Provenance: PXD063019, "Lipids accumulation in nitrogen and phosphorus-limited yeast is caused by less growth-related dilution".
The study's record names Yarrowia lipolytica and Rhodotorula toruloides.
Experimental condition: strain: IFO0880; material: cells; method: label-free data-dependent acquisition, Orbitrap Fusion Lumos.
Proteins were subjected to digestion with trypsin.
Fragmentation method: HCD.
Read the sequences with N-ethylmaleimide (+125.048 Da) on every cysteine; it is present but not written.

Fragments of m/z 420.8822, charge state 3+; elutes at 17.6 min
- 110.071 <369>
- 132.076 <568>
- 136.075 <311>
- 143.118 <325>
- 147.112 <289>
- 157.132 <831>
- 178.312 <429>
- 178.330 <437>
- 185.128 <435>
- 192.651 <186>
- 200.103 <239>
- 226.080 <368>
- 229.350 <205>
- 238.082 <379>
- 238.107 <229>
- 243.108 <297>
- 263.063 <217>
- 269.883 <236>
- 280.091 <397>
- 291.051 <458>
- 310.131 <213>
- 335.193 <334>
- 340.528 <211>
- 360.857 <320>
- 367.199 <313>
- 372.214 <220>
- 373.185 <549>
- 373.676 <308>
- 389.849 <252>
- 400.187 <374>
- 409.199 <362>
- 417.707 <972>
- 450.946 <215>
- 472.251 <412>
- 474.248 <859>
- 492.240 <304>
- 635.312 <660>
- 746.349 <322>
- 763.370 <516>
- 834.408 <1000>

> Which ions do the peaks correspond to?
y1 +K 147.112; y3 +ST 335.193; y4 +H 472.251; y5 +Y 635.312; y6 +Q 763.370; y7 +A 834.408; y7(2+) 417.707; y8(2+) +L 474.248; b2 +NQ 243.108; y6-NH3 746.349; y6-H2O(2+) 373.185; y6-NH3(2+) 373.676; b2-NH3 226.080; internal AL-CO 157.132; internal AL 185.128; internal QA 200.103; Imm-H 110.071; Imm-Y 136.075

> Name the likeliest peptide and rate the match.
NQALAQYHSTK
Estimated confidence: very strong, 99%